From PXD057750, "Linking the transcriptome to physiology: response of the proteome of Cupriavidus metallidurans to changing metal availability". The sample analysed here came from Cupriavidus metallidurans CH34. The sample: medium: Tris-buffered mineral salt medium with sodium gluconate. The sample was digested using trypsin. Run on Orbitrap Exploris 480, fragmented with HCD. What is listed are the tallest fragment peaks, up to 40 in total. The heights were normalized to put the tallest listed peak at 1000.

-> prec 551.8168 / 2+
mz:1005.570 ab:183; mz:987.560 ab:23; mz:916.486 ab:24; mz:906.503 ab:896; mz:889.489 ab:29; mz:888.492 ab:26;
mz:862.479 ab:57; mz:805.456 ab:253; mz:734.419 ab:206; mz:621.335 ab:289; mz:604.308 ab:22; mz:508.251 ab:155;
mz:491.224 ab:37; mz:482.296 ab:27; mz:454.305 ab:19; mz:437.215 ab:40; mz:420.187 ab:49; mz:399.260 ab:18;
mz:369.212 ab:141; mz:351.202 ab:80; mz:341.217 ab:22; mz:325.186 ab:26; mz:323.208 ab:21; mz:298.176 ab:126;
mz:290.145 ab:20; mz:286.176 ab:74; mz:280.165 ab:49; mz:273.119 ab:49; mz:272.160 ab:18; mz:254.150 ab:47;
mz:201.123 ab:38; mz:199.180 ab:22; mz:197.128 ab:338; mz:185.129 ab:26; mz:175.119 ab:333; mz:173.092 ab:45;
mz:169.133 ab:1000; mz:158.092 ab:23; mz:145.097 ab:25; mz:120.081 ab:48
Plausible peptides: {"PVTAIIAFDR": 0.99}
Modified residues: none
Chemical formula: C51H83N13O14
Mass error: +0.7 ppm
Protein: Putative NADH dehydrogenase/NAD(P)H nitroreductase Rmet_1009 (rutE, Q1LPN1)
Residues: 81-90
Species: Cupriavidus metallidurans
Precursor neutral mass: 1101.619 Da
Stretches of unproven order: none
Assignments: 120.081 F immonium, 145.097 int. TA-CO, 158.092 y1-NH3, 169.133 a2, 173.092 int. TA, 175.119 y1, 185.129 int. AI, 197.128 b2, 201.123 int. VT, 254.150 int. VTA-H2O, 272.160 int. VTA, 273.119 y2-NH3, 280.165 b3-H2O, 286.176 int. TAI, 290.145 y2, 298.176 b3, 341.217 a4, 351.202 b4-H2O, 369.212 b4, 399.260 int. TAII, 420.187 y3-NH3, 437.215 y3, 454.305 a5, 482.296 b5, 491.224 y4-NH3, 508.251 y4, 604.308 y5-NH3, 621.335 y5, 734.419 y6, 805.456 y7, 888.492 y8-H2O, 889.489 y8-H2O iso1, 906.503 y8, 987.560 y9-H2O, 1005.570 y9